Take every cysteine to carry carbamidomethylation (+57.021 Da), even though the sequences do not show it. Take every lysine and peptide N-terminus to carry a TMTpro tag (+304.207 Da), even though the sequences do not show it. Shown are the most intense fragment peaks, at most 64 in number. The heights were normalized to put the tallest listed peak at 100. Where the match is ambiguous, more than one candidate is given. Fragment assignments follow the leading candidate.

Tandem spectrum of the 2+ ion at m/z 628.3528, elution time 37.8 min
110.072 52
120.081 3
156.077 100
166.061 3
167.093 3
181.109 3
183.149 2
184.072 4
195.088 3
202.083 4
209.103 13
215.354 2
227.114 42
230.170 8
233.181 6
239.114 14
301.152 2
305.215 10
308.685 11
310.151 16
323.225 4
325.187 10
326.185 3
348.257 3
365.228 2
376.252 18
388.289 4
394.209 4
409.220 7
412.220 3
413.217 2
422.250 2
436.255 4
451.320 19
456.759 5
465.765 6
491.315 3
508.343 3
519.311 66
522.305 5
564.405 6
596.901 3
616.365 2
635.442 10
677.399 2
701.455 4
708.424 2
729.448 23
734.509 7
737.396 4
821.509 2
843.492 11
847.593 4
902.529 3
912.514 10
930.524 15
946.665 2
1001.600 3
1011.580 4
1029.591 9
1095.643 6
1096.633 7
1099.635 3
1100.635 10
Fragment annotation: 156.077 y1+ +H, 227.114 y2+ +A, 326.185 y3+ +V, 413.217 y4+ +S, 737.396 y7+ +PLN, 376.252 b1+ +A, 519.311 b2+ +E(+14.02), 616.365 b3+ +P, 729.448 b4+ +L, 843.492 b5+ +N, 930.524 b6+ +S, 1029.591 b7+ +V, 1100.635 b8+ +A, 209.103 y2-H2O+, 912.514 b6-H2O+, 1011.580 b7-H2O+, 348.257 a1+, 491.315 a2+, 701.455 a4+, 902.529 a6+, 1001.600 a7+, 184.072 int. NS-H2O, 202.083 int. NS, 301.152 int. NSV, 325.187 int. PLN, 412.220 int. PLNS, 110.072 imm. H, 305.215 tag ion
Best candidate: AE(+14.02)PLNSVAH, probable
PTMs: methylation on E2
Calculated mass: 1254.6893 Da
Mass error: +1.4 ppm
Explained intensity: 69%
Backbone bonds with an ion: 8 of 8
Protein match: U6 snRNA-associated Sm-like protein LSm8 (LSM8, O95777)
Species: Homo sapiens
Measured neutral mass: 1254.691 Da
Residues the ladder does not order: none

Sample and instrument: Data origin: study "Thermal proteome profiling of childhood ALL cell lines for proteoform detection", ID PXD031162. Source organism: Homo sapiens. The sample: material: cells; health: childhood B cell precursor acute lymphoblastic leukemia; extract: soluble protein after heat treatment; fraction: 55. Enzymatic digestion was performed using trypsin. Instrument and fragmentation method: Q Exactive HF, HCD.